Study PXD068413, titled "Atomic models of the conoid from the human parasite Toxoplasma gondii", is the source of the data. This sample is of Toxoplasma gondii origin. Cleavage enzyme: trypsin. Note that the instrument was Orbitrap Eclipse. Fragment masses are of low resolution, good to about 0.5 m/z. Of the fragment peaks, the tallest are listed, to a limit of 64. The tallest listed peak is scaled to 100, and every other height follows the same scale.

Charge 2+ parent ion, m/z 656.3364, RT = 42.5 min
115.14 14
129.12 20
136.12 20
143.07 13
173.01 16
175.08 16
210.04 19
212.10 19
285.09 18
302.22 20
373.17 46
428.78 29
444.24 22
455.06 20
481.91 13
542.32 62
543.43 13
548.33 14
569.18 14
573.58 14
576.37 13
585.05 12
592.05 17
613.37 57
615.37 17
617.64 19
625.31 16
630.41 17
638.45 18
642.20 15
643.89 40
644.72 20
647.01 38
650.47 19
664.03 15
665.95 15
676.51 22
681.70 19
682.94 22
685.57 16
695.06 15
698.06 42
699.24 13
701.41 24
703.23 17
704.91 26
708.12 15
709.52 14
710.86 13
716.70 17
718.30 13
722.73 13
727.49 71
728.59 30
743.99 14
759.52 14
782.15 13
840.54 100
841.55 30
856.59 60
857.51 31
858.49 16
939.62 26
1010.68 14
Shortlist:
1. N[+0.9840]GEAVLNAPGAAAR - 0.95
Error: +0.3 ppm | Backbone bonds with an ion: 8 of 13 | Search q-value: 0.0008 | Taxon: Toxoplasma gondii | Measured neutral mass: 1310.658 Da
Annotation: 173.01: b2, 175.08: y1, 285.09: b3-NH3, 302.22: b3, 373.17: b4, 444.24: a5, 542.32: y6, 543.43: y6 isotope, 613.37: y7, 647.01: p-H2O^2, 727.49: y8, 728.59: y8 isotope, 840.54: y9, 841.55: y9 isotope, 939.62: y10, 1010.68: y11